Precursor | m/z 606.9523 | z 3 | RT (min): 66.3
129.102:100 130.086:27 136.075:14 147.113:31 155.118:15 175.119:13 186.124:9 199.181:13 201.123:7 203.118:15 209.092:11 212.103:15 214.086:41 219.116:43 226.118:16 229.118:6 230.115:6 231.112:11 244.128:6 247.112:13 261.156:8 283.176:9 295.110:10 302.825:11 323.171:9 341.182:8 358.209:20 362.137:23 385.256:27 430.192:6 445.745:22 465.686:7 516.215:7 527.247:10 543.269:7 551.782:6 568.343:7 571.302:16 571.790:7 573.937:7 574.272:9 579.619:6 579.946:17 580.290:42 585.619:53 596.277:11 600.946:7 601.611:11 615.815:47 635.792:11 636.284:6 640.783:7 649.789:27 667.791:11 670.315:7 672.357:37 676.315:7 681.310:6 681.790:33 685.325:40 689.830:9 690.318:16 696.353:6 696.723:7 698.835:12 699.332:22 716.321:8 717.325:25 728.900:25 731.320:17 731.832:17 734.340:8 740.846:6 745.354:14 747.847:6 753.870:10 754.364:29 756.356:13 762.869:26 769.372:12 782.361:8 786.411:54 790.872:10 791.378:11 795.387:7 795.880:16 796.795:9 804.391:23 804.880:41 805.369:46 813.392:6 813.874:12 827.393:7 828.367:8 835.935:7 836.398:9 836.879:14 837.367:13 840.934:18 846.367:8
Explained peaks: none made
Best hit: not identified

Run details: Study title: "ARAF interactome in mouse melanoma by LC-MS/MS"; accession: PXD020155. The sample derives from Mus musculus. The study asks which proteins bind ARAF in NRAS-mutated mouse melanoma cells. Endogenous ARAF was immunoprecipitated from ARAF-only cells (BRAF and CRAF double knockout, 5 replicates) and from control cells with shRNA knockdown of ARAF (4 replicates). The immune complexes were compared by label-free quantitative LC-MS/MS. Sample details: strain: NRAS-mutated mouse melanoma cells; material: cultured melanoma cells; medium: HAM F-12 with 10% fetal bovine serum; extract: anti-ARAF immunoprecipitation, on-bead tryptic digest. Enzymatic digestion was performed using trypsin. MS2 spectra: HCD, acquired on Q Exactive HF-X.